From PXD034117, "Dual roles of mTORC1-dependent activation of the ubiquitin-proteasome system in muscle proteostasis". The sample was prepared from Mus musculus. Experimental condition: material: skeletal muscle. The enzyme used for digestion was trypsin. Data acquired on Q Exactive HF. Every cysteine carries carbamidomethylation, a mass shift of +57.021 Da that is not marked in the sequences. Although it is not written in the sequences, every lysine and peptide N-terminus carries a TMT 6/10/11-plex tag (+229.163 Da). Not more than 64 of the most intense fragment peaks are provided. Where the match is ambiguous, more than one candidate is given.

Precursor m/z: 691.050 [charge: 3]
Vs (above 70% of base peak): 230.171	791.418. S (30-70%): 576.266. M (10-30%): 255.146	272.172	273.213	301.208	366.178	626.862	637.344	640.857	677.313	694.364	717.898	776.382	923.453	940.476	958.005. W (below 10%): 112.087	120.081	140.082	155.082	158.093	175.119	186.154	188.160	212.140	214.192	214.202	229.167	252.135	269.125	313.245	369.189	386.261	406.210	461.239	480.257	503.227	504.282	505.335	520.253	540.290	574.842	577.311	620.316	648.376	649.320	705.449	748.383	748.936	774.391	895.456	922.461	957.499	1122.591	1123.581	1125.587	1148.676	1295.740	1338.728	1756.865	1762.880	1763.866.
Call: ACDTVFKPGPPGNPR - probable
Formula: C86[13C]8H149N23[15N]2O25S
Calculated monoisotopic mass: 2070.1086 Da
Matched intensity: 79%
Bond coverage: 12 of 14
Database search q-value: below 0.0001
Protein: Titin (Ttn, A2ASS6)
Order not shown by the fragments: P11-N13
Matched peaks:
112.09 imm(R-NH3)
120.08 imm(F)
155.08 PG internal
158.09 y1-NH3
175.12 y1
230.17 intact tag
252.14 PGP internal
255.15 y2-NH3
269.13 PGN internal
272.17 y2
273.21 a1
301.21 b1
366.18 PPGN internal
369.19 y3-NH3
406.21 PGPPG internal
461.24 b2
505.34 FK internal
520.25 PGPPGN internal
540.29 y5
574.84 y9^2+
576.27 b3
620.32 y6-NH3
637.34 y6
640.86 b7^2+
648.38 y10^2+
649.32 a4
677.31 b4
694.36 y7
705.45 TVFK internal
717.90 b9^2+
748.38 a5
774.39 y8-NH3
776.38 b5
791.42 y8
895.46 a6
923.45 b6
1148.68 y9
1295.74 y10